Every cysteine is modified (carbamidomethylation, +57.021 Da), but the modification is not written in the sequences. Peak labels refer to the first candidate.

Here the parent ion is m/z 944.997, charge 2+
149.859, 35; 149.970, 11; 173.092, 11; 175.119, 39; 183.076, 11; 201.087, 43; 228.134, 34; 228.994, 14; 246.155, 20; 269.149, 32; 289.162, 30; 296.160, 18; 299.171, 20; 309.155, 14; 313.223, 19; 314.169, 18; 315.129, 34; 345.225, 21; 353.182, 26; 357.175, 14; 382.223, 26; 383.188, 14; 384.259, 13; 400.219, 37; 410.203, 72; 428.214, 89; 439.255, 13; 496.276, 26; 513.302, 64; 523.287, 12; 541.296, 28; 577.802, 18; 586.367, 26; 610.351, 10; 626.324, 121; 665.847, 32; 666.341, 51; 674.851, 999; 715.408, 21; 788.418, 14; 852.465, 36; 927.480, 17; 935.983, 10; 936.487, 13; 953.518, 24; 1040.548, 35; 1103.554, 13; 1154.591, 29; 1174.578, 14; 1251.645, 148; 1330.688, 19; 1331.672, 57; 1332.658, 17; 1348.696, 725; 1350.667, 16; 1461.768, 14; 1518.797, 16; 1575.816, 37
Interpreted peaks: 173.09 (a2), 175.12 (y1), 183.08 (b2-H2O), 201.09 (b2), 228.13 (int LGG), 246.16 (y2), 296.16 (b3-H2O), 299.17 (int ALGG), 309.16 (int PPN), 314.17 (b3), 345.23 (y3), 353.18 (b4-H2O), 400.22 (a5), 410.20 (b5-H2O), 428.21 (b5), 513.30 (a6), 523.29 (b6-H2O), 541.30 (b6), 577.80 (y10²⁺), 586.37 (y5), 626.32 (y11²⁺), 665.85 (y12-H2O²⁺), 666.34 (y12-NH3²⁺), 674.85 (y12²⁺), 715.41 (y6), 788.42 (y15²⁺), 852.47 (y7), 935.98 (prec-H2O²⁺), 936.49 (b10), 953.52 (y8), 1040.55 (y9), 1154.59 (y10), 1174.58 (b12), 1251.65 (y11), 1330.69 (y12-H2O), 1331.67 (y12-NH3), 1348.70 (y12), 1461.77 (y13), 1518.80 (y14), 1575.82 (y15)
Rank 1: EALGGLPPNSTHEQIVAR - 99%
Mods: none; Calculated mass: 1887.9803 Da; Explained intensity: 90%; Bonds covered: 15 of 17; Observed mass: 1887.979 Da; Residues whose order the peaks leave open: E1-A2, Q14-I15

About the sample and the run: Sample details: organism: Metallosphaera javensis; material: whole cells; treatment: none (host monoculture). Proteins were cut into peptides with trypsin. Run on Orbitrap Exploris 480, fragmented with HCD.